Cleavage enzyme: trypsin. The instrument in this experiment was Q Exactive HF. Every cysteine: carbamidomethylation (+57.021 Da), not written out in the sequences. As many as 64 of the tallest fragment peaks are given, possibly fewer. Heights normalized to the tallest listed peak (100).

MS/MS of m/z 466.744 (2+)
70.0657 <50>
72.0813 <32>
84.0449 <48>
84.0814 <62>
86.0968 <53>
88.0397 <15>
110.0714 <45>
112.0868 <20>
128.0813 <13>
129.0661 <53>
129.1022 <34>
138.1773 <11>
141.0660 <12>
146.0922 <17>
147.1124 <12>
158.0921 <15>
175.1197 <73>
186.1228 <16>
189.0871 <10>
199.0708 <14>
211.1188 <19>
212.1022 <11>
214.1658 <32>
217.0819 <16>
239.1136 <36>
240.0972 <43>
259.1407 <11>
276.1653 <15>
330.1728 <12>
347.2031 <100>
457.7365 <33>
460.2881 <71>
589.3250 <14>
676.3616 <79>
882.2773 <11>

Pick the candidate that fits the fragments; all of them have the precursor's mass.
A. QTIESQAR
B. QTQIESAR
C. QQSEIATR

Option C: QQSEIATR.

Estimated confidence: 99%
Ion assignments:
347.2031: y3
676.3616: y6
175.1197: y1
460.2881: y4
86.0968: imm L/I
84.0449: imm E-H2O
240.0972: b2-NH3
239.1136: b2-H2O
457.7365: parent-H2O^2
112.0868: imm R-NH3
217.0819: int(SE)
276.1653: y2
158.0921: y1-NH3
199.0708: int(SE-H2O)
589.3250: y5
330.1728: y3-NH3
259.1407: y2-NH3
189.0871: int(SE-CO)